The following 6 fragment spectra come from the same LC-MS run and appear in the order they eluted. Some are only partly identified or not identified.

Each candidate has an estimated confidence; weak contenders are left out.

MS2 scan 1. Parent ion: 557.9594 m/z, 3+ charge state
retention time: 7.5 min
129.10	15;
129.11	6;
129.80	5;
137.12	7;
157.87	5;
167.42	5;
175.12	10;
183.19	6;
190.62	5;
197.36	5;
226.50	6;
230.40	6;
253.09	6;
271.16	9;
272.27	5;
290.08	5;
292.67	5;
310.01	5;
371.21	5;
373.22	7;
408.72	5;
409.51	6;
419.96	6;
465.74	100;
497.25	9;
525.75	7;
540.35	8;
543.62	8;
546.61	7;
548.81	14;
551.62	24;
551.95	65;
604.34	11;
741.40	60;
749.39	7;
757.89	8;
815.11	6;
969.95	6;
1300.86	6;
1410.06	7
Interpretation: RRVEHHDHSVVSGR selected as M+1, fair, 80%
Marked peaks:
- a1, 129.11
- y1, 175.12
- internal HD, 253.09
- b4^2, 271.16
- y7^2, 371.21
- b7^2, 465.74
- y9^2, 497.25
- b8-NH3^2, 525.75
- p-H2O^3, 551.62
- p-NH3^3, 551.95
- y6, 604.34
- y7, 741.40
- y13^2, 757.89

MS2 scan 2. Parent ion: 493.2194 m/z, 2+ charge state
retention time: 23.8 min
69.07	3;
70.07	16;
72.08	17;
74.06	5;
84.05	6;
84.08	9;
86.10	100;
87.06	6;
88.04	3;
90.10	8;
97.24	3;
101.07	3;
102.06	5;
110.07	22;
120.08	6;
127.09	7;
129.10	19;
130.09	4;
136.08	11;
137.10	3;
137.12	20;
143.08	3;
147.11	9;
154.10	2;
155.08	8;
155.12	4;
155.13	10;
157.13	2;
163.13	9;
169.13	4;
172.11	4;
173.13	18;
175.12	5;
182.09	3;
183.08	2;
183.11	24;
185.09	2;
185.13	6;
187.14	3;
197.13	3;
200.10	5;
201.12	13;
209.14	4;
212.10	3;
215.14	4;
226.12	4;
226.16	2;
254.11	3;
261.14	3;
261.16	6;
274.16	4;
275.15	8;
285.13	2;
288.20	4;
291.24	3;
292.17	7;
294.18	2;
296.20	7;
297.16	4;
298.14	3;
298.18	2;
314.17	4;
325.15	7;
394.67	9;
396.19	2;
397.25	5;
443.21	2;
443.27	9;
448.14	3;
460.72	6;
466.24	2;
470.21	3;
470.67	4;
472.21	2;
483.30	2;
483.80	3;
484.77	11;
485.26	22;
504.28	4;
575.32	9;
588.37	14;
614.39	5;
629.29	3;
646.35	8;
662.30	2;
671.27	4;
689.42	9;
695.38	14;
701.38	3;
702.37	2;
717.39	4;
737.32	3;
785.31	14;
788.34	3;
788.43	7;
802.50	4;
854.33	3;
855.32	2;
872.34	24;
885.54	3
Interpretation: ISNC[+125.0477]EER[+10.0083], firm, 99%
Formula: C32[13C]6H62N8[15N]4O16S | Share of listed intensity explained: 33% | Bond coverage: 6 of 6
Marked peaks:
- immonium E-H2O, 84.05
- immonium L/I, 86.10
- immonium N, 87.06
- immonium E, 102.06
- a2, 173.13
- b2-H2O, 183.11
- y1, 185.13
- b2, 201.12
- b3-H2O, 297.16
- b3-NH3, 298.14
- y2, 314.17
- y3, 443.21
- y4, 671.27
- y5, 785.31
- y6-H2O, 854.33
- y6-NH3, 855.32
- y6, 872.34

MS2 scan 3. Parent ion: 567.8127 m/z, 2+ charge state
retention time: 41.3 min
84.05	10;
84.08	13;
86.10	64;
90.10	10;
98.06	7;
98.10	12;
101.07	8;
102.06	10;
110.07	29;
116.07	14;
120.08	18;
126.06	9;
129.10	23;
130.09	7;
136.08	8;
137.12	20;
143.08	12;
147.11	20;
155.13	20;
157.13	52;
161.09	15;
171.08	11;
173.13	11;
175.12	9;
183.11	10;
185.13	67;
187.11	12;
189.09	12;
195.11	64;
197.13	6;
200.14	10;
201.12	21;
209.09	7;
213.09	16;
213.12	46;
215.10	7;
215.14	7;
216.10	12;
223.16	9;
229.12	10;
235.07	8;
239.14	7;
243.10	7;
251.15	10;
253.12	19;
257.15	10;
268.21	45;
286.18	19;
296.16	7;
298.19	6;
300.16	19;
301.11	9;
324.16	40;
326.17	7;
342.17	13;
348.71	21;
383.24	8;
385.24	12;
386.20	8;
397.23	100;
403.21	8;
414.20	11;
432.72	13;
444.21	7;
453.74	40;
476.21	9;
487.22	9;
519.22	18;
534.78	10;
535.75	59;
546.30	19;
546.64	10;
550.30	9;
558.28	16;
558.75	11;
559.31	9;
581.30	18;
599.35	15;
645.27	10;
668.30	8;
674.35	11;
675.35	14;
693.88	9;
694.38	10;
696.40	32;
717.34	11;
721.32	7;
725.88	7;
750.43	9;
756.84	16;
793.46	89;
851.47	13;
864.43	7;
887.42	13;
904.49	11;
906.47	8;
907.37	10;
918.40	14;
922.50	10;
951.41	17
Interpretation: [+26.0157]-VSEPPPAVGQK, fair, 80%
Marked peaks:
- immonium E-H2O, 84.05
- immonium K-NH3, 84.08
- a1, 98.10
- immonium Q, 101.07
- immonium E, 102.06
- y1-H2O, 129.10
- y1-NH3, 130.09
- y1, 147.11
- a2, 185.13
- b2-H2O, 195.11
- b2, 213.12
- b3-H2O, 324.16
- b3, 342.17
- y7^2, 348.71
- y8^2, 397.23
- internal PPAVGQ, 550.30
- y6, 599.35
- y7, 696.40
- y8, 793.46
- y9-H2O, 904.49
- y9, 922.50

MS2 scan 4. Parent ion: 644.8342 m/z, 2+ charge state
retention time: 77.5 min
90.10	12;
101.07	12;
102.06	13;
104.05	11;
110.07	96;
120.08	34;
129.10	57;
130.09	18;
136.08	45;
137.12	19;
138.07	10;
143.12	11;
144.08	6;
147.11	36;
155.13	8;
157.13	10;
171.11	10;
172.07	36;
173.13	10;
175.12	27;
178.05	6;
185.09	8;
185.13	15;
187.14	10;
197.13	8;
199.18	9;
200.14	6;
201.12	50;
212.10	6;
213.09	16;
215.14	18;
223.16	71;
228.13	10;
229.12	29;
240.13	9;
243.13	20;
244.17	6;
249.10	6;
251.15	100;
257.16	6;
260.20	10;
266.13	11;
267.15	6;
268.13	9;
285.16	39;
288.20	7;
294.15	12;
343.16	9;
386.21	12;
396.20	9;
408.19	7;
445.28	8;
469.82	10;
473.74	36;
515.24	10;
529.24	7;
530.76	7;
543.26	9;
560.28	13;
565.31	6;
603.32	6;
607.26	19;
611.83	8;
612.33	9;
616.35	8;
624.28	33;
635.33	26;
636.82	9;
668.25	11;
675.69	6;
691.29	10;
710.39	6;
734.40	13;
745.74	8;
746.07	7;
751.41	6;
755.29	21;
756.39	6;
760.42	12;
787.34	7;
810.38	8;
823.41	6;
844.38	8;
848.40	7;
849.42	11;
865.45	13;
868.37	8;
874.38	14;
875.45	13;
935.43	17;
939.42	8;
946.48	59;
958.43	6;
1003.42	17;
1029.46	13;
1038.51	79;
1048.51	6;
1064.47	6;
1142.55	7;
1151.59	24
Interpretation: HLYDSVQ[+0.9840]NALK, firm, 98%
Formula: C57H89N15O19 | Share of listed intensity explained: 38% | Bond coverage: 8 of 10 | Organism: Drosophila melanogaster
Marked peaks:
- immonium H, 110.07
- y1-H2O, 129.10
- y1-NH3, 130.09
- immonium Y, 136.08
- y1, 147.11
- a2, 223.16
- b2, 251.15
- y2, 260.20
- internal VQ[+0.9840]N, 343.16
- b3-H2O, 396.20
- y4, 445.28
- b9^2, 515.24
- b4, 529.24
- y7, 760.42
- b7, 844.38
- y8, 875.45
- b8, 958.43
- b9, 1029.46
- y9, 1038.51
- b10, 1142.55
- y10, 1151.59

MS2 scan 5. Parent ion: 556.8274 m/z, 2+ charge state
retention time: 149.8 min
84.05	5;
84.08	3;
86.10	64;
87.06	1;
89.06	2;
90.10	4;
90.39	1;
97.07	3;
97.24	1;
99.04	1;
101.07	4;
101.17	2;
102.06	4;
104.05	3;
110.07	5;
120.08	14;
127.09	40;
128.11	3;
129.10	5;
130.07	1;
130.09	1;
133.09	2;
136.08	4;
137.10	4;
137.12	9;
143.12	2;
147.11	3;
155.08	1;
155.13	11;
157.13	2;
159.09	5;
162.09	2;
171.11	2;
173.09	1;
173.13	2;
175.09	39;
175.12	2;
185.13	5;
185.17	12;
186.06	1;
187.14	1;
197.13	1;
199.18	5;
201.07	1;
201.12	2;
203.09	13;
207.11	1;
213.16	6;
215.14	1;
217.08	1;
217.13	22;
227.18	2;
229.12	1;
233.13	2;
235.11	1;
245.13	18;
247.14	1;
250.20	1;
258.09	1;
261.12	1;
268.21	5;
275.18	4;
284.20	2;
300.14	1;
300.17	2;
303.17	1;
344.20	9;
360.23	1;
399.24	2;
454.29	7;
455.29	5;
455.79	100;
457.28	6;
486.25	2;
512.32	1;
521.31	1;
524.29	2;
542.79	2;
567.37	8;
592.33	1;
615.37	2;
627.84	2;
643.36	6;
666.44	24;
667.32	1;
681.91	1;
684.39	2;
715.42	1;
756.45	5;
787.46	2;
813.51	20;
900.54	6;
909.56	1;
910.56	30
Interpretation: AMPFVLWLK[+8.0142], firm, 99%
Formula: C50[13C]6H85N9[15N]2O10S | Share of listed intensity explained: 71% | Bond coverage: 8 of 8 | Organism: Drosophila melanogaster
Marked peaks:
- immonium L/I, 86.10
- immonium M, 104.05
- immonium F, 120.08
- y1-H2O, 137.12
- y1, 155.13
- immonium W, 159.09
- a2, 175.09
- internal VL-CO, 185.17
- b2, 203.09
- internal VL, 213.16
- internal PF-CO, 217.13
- internal PF, 245.13
- internal FV, 247.14
- y2-H2O, 250.20
- y2, 268.21
- b3, 300.14
- internal LW, 300.17
- internal PFV, 344.20
- internal FVL, 360.23
- internal VLW, 399.24
- y3, 454.29
- y7^2, 455.79
- internal PFVL, 457.28
- internal VLWL, 512.32
- y8^2, 521.31
- y4, 567.37
- internal PFVLW, 643.36
- y5, 666.44
- internal PFVLWL, 756.45
- y6, 813.51
- y7, 910.56

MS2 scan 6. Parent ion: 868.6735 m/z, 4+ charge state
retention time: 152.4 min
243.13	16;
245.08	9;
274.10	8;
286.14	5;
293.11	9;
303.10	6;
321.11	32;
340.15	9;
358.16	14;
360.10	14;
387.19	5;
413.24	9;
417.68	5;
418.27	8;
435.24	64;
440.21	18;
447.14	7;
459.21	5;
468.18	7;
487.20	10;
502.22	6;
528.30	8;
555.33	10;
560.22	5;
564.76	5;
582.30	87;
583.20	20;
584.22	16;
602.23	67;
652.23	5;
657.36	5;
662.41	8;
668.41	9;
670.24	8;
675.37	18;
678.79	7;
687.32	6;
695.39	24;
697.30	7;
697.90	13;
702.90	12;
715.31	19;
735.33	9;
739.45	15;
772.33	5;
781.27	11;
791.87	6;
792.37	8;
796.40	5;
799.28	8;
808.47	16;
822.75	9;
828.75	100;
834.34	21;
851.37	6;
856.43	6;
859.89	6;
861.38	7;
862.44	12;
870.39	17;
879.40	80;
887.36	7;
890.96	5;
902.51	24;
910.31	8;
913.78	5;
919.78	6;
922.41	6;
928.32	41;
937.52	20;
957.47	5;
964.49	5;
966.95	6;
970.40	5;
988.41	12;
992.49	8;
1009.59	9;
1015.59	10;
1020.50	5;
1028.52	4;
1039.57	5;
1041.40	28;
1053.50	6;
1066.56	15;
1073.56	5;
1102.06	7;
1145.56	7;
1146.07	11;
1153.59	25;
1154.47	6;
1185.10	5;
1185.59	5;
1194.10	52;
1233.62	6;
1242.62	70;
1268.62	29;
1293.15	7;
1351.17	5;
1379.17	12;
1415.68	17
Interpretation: [+42.0106]-LSDEDLGDTPPSFQFSHAEC[+125.0477]LLYALHTLGK, good, 85%
Formula: C156H231N37O51S | Share of listed intensity explained: 43% | Bond coverage: 20 of 29 | Organism: Drosophila melanogaster
Marked peaks:
- b2, 243.13
- internal GDT, 274.10
- internal DLG, 286.14
- b3-H2O, 340.15
- b3, 358.16
- internal DED, 360.10
- internal LGDT, 387.19
- y4, 418.27
- internal SDED, 447.14
- a4, 459.21
- b4, 487.20
- y5, 555.33
- b5-H2O, 584.22
- b5, 602.23
- y6, 668.41
- a6, 687.32
- b6-H2O, 697.30
- b6, 715.31
- y7, 739.45
- b7, 772.33
- y20^3, 796.40
- y21^3, 828.75
- y22^3, 862.44
- b8, 887.36
- y15^2, 890.96
- y8, 902.51
- y24^3, 919.78
- y25^3, 957.47
- y16^2, 964.49
- b9-H2O, 970.40
- b9, 988.41
- y9, 1015.59
- y17^2, 1028.52
- y18^2, 1102.06
- y19^2, 1145.56
- y19^2 iso1, 1146.07
- y20-H2O^2, 1185.10
- y20-NH3^2, 1185.59
- y20^2, 1194.10
- y21-H2O^2, 1233.62
- y21^2, 1242.62
- y22^2, 1293.15
- y24^2, 1379.17

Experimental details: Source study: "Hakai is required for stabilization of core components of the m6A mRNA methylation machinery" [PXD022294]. Source species: Drosophila melanogaster. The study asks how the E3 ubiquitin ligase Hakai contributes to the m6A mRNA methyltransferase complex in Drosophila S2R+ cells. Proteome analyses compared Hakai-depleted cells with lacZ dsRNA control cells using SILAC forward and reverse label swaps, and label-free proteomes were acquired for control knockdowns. Sample conditions: strain: S2R+; material: cells; silac mix: Hakai knockdown (heavy) vs lacZ control knockdown (light), forward. Digestion: trypsin. Run on Q Exactive Plus, fragmented with HCD.